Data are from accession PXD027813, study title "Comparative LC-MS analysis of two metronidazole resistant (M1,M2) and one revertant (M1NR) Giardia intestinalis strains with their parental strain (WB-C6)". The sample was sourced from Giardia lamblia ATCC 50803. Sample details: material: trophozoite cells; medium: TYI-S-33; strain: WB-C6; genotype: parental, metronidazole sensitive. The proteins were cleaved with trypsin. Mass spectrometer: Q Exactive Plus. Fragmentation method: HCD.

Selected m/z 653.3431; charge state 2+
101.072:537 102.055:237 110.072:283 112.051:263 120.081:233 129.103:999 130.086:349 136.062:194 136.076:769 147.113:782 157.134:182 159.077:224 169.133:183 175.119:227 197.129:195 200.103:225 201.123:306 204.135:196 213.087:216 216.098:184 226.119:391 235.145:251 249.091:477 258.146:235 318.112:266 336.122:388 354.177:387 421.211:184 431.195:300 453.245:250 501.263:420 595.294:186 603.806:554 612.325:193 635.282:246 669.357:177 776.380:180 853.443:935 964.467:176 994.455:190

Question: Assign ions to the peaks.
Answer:
imm(Q): 101.072
imm(E): 102.055
y1-H2O+: 129.103
y1-NH3+: 130.086
y1+: 147.113
a2+: 169.133
b2+: 197.129
y2-NH3+: 258.146
internal-PQQ: 354.177
b4+: 453.245
y4+: 501.263
y11-NH3++: 595.294
y11++: 603.806
y6+: 669.357
y8+: 853.443
y9-NH3+: 964.467

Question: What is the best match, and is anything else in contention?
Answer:
1. VPQQPSPAPEQK, probability 0.99

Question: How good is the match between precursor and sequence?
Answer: Taking 653.3435 as the calculated m/z, the error equals -0.6 ppm.

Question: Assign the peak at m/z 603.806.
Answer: m/z 603.806: y11++, the last 11 residues (PQQPSPAPEQK), charge 2+.

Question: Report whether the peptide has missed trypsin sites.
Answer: No site was missed.

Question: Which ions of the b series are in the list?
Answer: b2 and b4.